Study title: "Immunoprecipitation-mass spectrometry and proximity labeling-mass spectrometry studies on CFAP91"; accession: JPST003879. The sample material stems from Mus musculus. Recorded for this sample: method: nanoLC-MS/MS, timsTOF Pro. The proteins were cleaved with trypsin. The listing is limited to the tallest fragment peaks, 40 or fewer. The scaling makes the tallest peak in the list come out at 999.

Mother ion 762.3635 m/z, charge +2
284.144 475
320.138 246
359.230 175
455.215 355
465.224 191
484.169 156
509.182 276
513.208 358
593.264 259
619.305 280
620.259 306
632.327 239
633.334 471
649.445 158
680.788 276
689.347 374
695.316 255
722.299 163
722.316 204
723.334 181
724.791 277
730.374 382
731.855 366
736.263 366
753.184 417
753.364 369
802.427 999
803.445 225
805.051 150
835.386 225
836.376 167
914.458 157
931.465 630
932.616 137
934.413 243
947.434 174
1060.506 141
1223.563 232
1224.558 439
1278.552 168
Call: KD[Carbamidomethyl]YEEIGPSIC[Carbamidomethyl]R
Confidence: 50%
Other possibilities: [Carbamidomethyl]-KDYEEIGPSIC[Carbamidomethyl]R - 15%; K[Carbamidomethyl]DYEEIGPSIC[Carbamidomethyl]R - 10%
Localization is not certain.
Observed mass: 1522.712 Da
Peak labels for the leading candidate:
- 593.26: b4
- 632.33: y5
- 689.35: y6
- 722.30: b5
- 753.36: prec-H2O^2+
- 802.43: y7
- 835.39: b6
- 914.46: y8-NH3
- 931.47: y8
- 1060.51: y9
- 1223.56: y10